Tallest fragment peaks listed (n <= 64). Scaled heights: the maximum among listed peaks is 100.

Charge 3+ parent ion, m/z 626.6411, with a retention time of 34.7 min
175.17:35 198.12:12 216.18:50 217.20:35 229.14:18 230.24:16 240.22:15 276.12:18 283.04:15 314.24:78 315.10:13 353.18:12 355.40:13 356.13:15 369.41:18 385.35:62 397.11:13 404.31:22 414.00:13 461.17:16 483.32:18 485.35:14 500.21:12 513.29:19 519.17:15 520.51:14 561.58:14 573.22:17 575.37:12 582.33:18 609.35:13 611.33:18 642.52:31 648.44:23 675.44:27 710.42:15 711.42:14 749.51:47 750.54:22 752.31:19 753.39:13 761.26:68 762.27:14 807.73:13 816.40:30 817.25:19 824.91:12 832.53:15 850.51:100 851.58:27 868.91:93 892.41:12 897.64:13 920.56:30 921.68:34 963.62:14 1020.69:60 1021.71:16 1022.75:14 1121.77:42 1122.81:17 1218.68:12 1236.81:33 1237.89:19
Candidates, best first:
1. AASQGNLDTGLTTEDKEK: secure
Theoretical neutral mass: 1876.9014 Da; Precursor error: +0.0 ppm; Intensity explained: 45%; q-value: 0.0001; Protein match: Flavin monoamine oxidase-related protein (DR_A0274, Q9RYN6)
Assigned peaks:
- 404.31: y3
- 561.58: y10(2+)
- 642.52: b7
- 648.44: y5
- 675.44: y12(2+)
- 749.51: y6
- 750.54: y6 M+1
- 761.26: y14(2+)
- 824.91: y15(2+)
- 832.53: y7-H2O
- 850.51: y7
- 851.58: y7 M+1
- 868.91: y16(2+)
- 963.62: y8
- 1020.69: y9
- 1021.71: y9 M+1
- 1121.77: y10
- 1122.81: y10 M+1
- 1218.68: y11-H2O
- 1236.81: y11
- 1237.89: y11 M+1

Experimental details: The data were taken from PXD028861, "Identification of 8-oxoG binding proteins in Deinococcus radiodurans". Sample species: Deinococcus radiodurans R1 = ATCC 13939 = DSM 20539. Recorded for this sample: strain: R1 (ATCC 13939); material: whole-cell lysate; genotype: wild type; treatment: 8-oxoG-modified RNA bait; medium: TGY; time: harvested at OD600 0.8; extract: RNA affinity pull-down eluate. The digest was prepared with trypsin. Precursor fragmentation: HCD. MS2 resolution: low (0.5 m/z tolerance).